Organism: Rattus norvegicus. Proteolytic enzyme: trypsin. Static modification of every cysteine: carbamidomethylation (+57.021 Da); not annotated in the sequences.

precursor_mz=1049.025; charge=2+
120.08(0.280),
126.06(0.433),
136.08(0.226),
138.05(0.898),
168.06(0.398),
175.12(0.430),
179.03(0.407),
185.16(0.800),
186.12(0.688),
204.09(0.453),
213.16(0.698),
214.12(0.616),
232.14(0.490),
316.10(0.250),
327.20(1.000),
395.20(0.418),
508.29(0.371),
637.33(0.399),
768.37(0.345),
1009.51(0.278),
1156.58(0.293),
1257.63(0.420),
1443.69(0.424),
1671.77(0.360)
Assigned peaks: y(1) +R 175.12 | y(2) +G 232.14 | y(3) +Y 395.20 | y(4) +L 508.29 | y(5) +E 637.33 | y(6) +M 768.37 | y(8) +QL 1009.51 | y(9) +F 1156.58 | y(10) +T 1257.63 | y(12) +GE 1443.69 | y(14) +NN 1671.77 | b(2) +LV 213.16 | b(3) +N 327.20 | a(2) 185.16 | internal VN-CO 186.12 | internal VN 214.12 | imm F 120.08 | imm Y 136.08
Best match: LVNVNNGETFQLMELYGR
P(correct): 0.99
Modified residues: none
Monoisotopic mass: 2096.0361 Da
Share of listed intensity explained: 75%
From protein: Alpha-2u globulin (Obp3, Q63213)
Protein's organism: Rattus norvegicus
Neutral mass: 2096.035 Da
Peptide ends: one end was not made by the enzyme